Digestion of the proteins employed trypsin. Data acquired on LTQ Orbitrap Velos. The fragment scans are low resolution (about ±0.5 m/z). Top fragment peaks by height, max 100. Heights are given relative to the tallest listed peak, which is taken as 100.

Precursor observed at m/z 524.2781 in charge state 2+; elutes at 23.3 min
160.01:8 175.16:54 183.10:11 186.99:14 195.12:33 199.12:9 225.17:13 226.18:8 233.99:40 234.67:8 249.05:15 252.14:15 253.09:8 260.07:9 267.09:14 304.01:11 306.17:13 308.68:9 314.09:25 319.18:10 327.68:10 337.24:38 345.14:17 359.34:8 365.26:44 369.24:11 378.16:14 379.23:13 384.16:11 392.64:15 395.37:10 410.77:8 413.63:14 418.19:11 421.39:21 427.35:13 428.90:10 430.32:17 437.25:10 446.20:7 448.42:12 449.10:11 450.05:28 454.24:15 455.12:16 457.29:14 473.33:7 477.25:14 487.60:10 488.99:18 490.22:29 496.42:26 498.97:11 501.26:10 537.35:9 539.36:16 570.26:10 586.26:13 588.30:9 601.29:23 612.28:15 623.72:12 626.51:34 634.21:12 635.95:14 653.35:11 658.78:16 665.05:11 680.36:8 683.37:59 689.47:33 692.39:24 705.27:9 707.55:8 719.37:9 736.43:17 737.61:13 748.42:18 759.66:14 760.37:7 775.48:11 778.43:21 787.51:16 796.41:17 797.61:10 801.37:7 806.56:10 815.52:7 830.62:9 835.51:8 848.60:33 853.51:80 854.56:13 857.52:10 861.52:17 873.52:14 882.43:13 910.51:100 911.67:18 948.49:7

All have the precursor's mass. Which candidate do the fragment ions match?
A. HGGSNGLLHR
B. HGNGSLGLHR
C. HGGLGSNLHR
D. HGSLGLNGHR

C (HGGLGSNLHR). Per candidate, the matched b and y ions number 11 for A, 10 for B, 16 for C and 13 for D.

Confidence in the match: secure, 99%
Fragment annotation: 175.16 = y1 +R | 539.36 = y4 +NLH | 626.51 = y5 +S | 683.37 = y6 +G | 796.41 = y7 +L | 853.51 = y8 +G | 910.51 = y9 +G | 195.12 = b2 +HG | 252.14 = b3 +G | 365.26 = b4 +L | 736.43 = b8 | 873.52 = b9 +H | 778.43 = y7-H2O | 835.51 = y8-H2O | 719.37 = b8-NH3 | 337.24 = a4 | 854.56 = y8 isotope | 911.67 = y9 isotope